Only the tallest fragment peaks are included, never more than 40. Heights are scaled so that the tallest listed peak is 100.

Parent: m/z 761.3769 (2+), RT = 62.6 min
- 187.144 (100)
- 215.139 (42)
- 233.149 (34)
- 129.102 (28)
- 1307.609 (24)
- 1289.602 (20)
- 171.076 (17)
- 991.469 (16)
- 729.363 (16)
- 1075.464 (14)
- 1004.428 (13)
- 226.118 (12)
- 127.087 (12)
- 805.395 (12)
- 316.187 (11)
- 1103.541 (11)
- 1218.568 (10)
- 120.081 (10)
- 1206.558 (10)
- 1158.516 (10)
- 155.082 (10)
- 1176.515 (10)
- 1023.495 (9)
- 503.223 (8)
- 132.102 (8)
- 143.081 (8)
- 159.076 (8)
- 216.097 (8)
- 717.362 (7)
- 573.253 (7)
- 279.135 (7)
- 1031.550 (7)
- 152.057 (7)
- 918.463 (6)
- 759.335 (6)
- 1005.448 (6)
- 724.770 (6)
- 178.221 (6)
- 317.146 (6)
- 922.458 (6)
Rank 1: TITSQWKEEDATL, 99%
Modifications: none | Elemental formula: C66H104N16O25 | Theoretical neutral mass: 1520.7359 Da | Error: +2.2 ppm | Explained intensity: 58% | Backbone bonds with an ion: 8 of 12 | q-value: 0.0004 | Neutral mass: 1520.739 Da | Order not shown by the fragments: T1-I2, S4-Q5, K7-E9
Interpreted peaks: y1 = 132.10, y2 = 233.15, y7 = 805.40, y8 = 991.47, y10 = 1206.56, y11 = 1307.61, b2 = 215.14, b3 = 316.19, b6 = 717.36, b9 = 1103.54, b10 = 1218.57, b11 = 1289.60, a2 = 187.14, SQ internal = 216.10, TSQ internal = 317.15, TSQW internal = 503.22

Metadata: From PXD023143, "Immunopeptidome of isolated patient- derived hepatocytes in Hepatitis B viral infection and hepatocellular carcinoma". Material from Homo sapiens was analysed. Sample details: extract: HLA-I bound peptides (immunoprecipitation). Was there a digestion step? No, the peptides were measured without protease treatment. Fragmentation by HCD; spectra measured on Orbitrap Fusion Lumos.